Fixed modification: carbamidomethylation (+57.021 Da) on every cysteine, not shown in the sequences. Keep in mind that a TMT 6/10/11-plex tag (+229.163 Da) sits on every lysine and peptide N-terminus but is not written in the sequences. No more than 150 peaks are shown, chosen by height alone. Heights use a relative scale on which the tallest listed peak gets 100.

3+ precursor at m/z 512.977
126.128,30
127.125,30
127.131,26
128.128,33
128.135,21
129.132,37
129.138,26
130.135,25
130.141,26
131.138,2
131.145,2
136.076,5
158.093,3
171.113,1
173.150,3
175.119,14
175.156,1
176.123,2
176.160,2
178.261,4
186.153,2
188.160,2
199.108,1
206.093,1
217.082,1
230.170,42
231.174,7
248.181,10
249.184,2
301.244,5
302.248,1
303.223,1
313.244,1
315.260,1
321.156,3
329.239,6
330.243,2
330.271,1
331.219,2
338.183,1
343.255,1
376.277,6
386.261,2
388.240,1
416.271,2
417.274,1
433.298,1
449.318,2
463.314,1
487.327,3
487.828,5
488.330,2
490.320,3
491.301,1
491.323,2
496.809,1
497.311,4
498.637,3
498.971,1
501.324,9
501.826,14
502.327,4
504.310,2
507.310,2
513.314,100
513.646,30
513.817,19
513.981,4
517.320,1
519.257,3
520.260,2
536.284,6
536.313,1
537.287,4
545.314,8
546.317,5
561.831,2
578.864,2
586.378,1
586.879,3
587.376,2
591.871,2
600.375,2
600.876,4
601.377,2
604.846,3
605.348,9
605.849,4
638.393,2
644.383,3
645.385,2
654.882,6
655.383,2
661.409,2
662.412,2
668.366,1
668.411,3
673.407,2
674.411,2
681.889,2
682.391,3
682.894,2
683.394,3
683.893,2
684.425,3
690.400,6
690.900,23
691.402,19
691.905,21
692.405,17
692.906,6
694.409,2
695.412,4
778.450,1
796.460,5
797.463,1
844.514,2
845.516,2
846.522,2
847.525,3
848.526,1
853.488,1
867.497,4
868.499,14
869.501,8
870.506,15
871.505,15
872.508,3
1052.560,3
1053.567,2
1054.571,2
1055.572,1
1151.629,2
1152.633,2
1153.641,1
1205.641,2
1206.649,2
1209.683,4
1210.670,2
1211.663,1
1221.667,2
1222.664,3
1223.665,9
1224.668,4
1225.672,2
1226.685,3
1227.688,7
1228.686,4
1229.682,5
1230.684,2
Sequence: VSEVKPTYR (prob. 99%)
Formula: C64[13C]8H119N15[15N]2O19
Order not shown by the fragments: P6-T7
Marked peaks: tag reporter at 126.128, tag reporter at 127.125, tag reporter at 127.131, tag reporter at 128.128, tag reporter at 128.135, tag reporter at 129.132, tag reporter at 129.138, tag reporter at 130.135, tag reporter at 130.141, tag reporter at 131.138, tag reporter at 131.145, Y immonium at 136.076, y1-NH3 at 158.093, y1 at 175.119, y1 isotope at 176.123, tag ion at 230.170, tag ion isotope at 231.174, a1 at 301.244, a1 isotope at 302.248, y2-NH3 at 321.156, b1 at 329.239, b1 isotope at 330.243, y2 at 338.183, b2 at 416.271, b2 isotope at 417.274, y6++ at 496.809, b5++ at 501.324, a3 at 517.320, y4-NH3 at 519.257, y4 at 536.284, y4 isotope at 537.287, b3 at 545.314, b3 isotope at 546.317, b7++ at 600.375, y8++ at 604.846, b4 at 644.383, b4 isotope at 645.385

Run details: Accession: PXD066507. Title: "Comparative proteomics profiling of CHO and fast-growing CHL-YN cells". The analysed material came from Cricetulus griseus. The study compares the proteomes of antibody-producing Chinese hamster lung (CHL-YN) cells, antibody-producing CHO-K1 cells and Chinese hamster lung tissue. The aim is to find which features of the fast-growing CHL-YN host come from the tissue and which are unique to the cell line. Biological triplicates of each group were TMT10plex-labelled, pooled and fractionated into 24 fractions, so each run holds all groups. Recorded for this sample: tmt channels: CHO-K1-IgG cells, CHL-YN-IgG cells, lung tissue (triplicates); fraction: 12. Proteolytic enzyme: trypsin. Spectra were recorded on Orbitrap Fusion Lumos using HCD fragmentation.